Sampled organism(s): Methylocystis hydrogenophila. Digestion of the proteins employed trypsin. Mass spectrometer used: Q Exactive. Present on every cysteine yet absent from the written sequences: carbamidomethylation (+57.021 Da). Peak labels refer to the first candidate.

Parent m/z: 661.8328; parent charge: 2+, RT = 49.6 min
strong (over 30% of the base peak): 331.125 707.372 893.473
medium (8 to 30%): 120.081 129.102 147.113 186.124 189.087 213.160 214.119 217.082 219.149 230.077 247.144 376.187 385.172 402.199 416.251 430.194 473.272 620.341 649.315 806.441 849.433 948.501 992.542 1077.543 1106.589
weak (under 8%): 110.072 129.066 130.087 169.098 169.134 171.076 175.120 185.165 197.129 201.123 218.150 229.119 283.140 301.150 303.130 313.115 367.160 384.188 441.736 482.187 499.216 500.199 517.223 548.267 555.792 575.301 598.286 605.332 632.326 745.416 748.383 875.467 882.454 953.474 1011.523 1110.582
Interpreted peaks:
147.113 y(1)+
218.150 y(2)+
416.251 y(4)+
473.272 y(5)+
620.341 y(6)+
707.372 y(7)+
806.441 y(8)+
893.473 y(9)+
992.542 y(10)+
1106.589 y(11)+
217.082 b(2)+
331.125 b(3)+
430.194 b(4)+
517.223 b(5)+
129.102 y(1)-H2O+
130.087 y(1)-NH3+
201.123 y(2)-NH3+
875.467 y(9)-H2O+
313.115 b(3)-H2O+
499.216 b(5)-H2O+
500.199 b(5)-NH3+
598.286 b(6)-H2O+
189.087 a(2)+
303.130 a(3)+
402.199 a(4)+
186.124 internal NV-CO
214.119 internal NV
230.077 internal DN
283.140 internal NVS-H2O
301.150 internal NVS
120.081 immonium F
Match: TDNVSVSFGPTAK, near certain
Mods: none; Formula: C57H91N15O21; Precursor error: -0.3 ppm; Intensity explained: 70%; Cleavages seen: 10 of 12; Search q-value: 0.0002; Precursor neutral mass: 1321.651 Da
Likely interfering peptide: FVEVTVTGADSAK, charge 2, m/z 662.34; its peaks: b(2)+ 247.144, b(3)+ 376.187, y(6)+ 548.267, y(7)+ 649.315, y(8)+ 748.383, y(9)+ 849.433, y(10)+ 948.501, y(11)+ 1077.543